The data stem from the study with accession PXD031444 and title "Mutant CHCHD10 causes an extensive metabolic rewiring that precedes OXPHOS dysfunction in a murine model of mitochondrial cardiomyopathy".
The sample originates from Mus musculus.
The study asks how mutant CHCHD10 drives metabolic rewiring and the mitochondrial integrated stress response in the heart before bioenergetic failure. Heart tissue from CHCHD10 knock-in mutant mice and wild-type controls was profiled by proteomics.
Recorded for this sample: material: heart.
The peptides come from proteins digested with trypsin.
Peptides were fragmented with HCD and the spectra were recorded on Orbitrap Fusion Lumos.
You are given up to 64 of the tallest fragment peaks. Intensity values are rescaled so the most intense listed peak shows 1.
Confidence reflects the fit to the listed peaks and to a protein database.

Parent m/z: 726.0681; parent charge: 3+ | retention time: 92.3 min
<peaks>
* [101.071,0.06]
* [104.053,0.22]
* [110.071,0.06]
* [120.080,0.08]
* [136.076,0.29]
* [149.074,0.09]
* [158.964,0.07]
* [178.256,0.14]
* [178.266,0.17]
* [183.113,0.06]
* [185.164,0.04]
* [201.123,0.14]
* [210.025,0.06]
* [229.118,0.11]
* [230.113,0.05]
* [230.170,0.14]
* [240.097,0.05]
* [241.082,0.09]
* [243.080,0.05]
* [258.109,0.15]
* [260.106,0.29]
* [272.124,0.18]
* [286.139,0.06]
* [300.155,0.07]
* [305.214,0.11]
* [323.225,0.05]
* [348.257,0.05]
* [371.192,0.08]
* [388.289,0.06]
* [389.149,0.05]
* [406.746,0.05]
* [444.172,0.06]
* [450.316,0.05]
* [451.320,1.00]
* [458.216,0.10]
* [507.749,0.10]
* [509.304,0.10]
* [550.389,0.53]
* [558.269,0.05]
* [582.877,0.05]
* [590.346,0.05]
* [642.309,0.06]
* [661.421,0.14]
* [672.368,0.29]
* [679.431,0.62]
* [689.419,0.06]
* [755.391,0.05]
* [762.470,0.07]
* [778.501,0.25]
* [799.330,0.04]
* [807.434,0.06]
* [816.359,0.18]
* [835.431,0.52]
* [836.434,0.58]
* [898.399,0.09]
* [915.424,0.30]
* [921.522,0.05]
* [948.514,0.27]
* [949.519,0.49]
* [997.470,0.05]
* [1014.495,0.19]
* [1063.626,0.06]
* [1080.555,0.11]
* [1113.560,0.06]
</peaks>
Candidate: MQINAEEVVVGDLVEVK[TMTpro]
Estimated probability: 99%
Modified residues: a TMTpro tag on K17
Theoretical neutral mass: 2175.1782 Da
Bonds covered: 10 of 16
Protein: Sodium/potassium-transporting ATPase subunit alpha-2 (Atp1a2, Q6PIE5)
Protein's organism: Mus musculus
Measured neutral mass: 2175.182 Da
Fragment assignments:
<peaks>
* [101.071,0.06] [immonium Q]
* [104.053,0.22] [immonium M]
* [110.071,0.06] [?]
* [120.080,0.08] [?]
* [136.076,0.29] [?]
* [149.074,0.09] [?]
* [158.964,0.07] [?]
* [178.256,0.14] [?]
* [178.266,0.17] [?]
* [183.113,0.06] [?]
* [185.164,0.04] [?]
* [201.123,0.14] [int. EV-CO]
* [210.025,0.06] [?]
* [229.118,0.11] [int. EV]
* [230.113,0.05] [?]
* [230.170,0.14] [?]
* [240.097,0.05] [?]
* [241.082,0.09] [?]
* [243.080,0.05] [b2-NH3+]
* [258.109,0.15] [?]
* [260.106,0.29] [b2+]
* [272.124,0.18] [int. VGD]
* [286.139,0.06] [int. GDL]
* [300.155,0.07] [?]
* [305.214,0.11] [intact tag]
* [323.225,0.05] [?]
* [348.257,0.05] [?]
* [371.192,0.08] [int. VVGD]
* [388.289,0.06] [?]
* [389.149,0.05] [?]
* [406.746,0.05] [?]
* [444.172,0.06] [int. NAEE]
* [450.316,0.05] [?]
* [451.320,1.00] [y1+]
* [458.216,0.10] [?]
* [507.749,0.10] [?]
* [509.304,0.10] [?]
* [550.389,0.53] [y2+]
* [558.269,0.05] [b5+]
* [582.877,0.05] [?]
* [590.346,0.05] [?]
* [642.309,0.06] [?]
* [661.421,0.14] [y3-H2O+]
* [672.368,0.29] [?]
* [679.431,0.62] [y3+]
* [689.419,0.06] [?]
* [755.391,0.05] [?]
* [762.470,0.07] [?]
* [778.501,0.25] [y4+]
* [799.330,0.04] [b7-NH3+]
* [807.434,0.06] [?]
* [816.359,0.18] [b7+]
* [835.431,0.52] [?]
* [836.434,0.58] [?]
* [898.399,0.09] [b8-NH3+]
* [915.424,0.30] [b8+]
* [921.522,0.05] [?]
* [948.514,0.27] [?]
* [949.519,0.49] [?]
* [997.470,0.05] [b9-NH3+]
* [1014.495,0.19] [b9+]
* [1063.626,0.06] [y7+]
* [1080.555,0.11] [?]
* [1113.560,0.06] [b10+]
</peaks>